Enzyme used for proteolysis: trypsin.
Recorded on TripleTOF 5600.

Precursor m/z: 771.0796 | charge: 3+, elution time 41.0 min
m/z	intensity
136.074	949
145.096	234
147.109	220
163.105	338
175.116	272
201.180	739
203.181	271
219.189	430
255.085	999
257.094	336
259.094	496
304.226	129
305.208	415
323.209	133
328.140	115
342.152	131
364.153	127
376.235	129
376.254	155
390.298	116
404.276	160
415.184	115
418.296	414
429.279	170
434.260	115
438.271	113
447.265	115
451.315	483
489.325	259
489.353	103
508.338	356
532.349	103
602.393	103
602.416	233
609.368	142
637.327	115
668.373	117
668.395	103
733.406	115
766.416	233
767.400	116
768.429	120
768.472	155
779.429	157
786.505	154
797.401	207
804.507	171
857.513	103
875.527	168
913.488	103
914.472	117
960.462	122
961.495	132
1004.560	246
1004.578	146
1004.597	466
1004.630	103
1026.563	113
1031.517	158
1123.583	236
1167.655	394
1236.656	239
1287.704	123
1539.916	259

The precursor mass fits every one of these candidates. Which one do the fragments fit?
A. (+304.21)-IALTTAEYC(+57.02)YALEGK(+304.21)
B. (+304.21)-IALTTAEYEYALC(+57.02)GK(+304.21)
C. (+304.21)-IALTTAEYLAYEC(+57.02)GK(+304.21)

Answer: C, (+304.21)-IALTTAEYLAYEC(+57.02)GK(+304.21).

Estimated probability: 0.99
Fragment assignments:
136.074	imm(Y)
390.298	a1
418.296	b1
451.315	y1
489.325	b2
508.338	y2
602.416	b3
668.373	y3
786.505	b5-H2O
797.401	y4
804.507	b5
960.462	y5
1004.597	b7
1031.517	y6
1167.655	b8